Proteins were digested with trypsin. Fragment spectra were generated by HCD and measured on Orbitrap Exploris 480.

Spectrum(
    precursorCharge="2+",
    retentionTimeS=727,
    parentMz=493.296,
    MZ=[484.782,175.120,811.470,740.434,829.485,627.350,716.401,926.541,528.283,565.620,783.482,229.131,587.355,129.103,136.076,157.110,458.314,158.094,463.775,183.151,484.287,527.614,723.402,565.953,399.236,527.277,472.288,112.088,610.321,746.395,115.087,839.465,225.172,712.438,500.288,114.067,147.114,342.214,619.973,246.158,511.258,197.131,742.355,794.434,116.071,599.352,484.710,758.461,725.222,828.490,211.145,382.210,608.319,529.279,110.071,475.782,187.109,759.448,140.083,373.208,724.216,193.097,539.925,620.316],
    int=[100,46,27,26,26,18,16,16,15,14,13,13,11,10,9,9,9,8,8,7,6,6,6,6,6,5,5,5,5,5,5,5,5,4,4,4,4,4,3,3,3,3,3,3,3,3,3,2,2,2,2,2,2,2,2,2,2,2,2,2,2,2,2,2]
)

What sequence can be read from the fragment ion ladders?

Precursor m/z 493.296 at 2+ works out to 984.577 Da neutral mass.

y fragments, read from the C-terminus, starting with one water and one proton (19.018):
y1 175.120: +156.102 = R
y2 246.158: +71.038 = A
y4 458.314: +212.156 = a gap that fits L/I + V (order open)
y5 587.355: +129.041 = E
y6 716.401: +129.046 = E
y7 829.485: +113.084 = L/I
From the last y ion up to MH+: 156.10 = R

b series, read from the N-terminus, starting from a proton (1.007):
b 399.236: +398.229 = a stretch of undetermined residues
b 528.283: +129.047 = E
b 627.350: +99.067 = V
b 740.434: +113.084 = L/I
b 811.470: +71.036 = A
Taking water and the last b ion from MH+ leaves 156.10 = R

The spectrum matches RIEEVLAR, whose calculated mass is 984.572 Da. The mass differences alone cannot distinguish L from I.

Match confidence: near certain
Ion assignments: 112.088 imm(R-NH3) | 157.110 y1-H2O | 158.094 y1-NH3 | 175.120 y1 | 229.131 y2-NH3 | 246.158 y2 | 342.214 y3-NH3 | 382.210 b3-NH3 | 399.236 b3 | 458.314 y4 | 484.287 precursor-H2O++ | 484.782 precursor-NH3++ | 500.288 a4 | 511.258 b4-NH3 | 528.283 b4 | 587.355 y5 | 599.352 a5 | 610.321 b5-NH3 | 627.350 b5 | 712.438 a6 | 716.401 y6 | 723.402 b6-NH3 | 740.434 b6 | 783.482 a7 | 811.470 b7 | 829.485 y7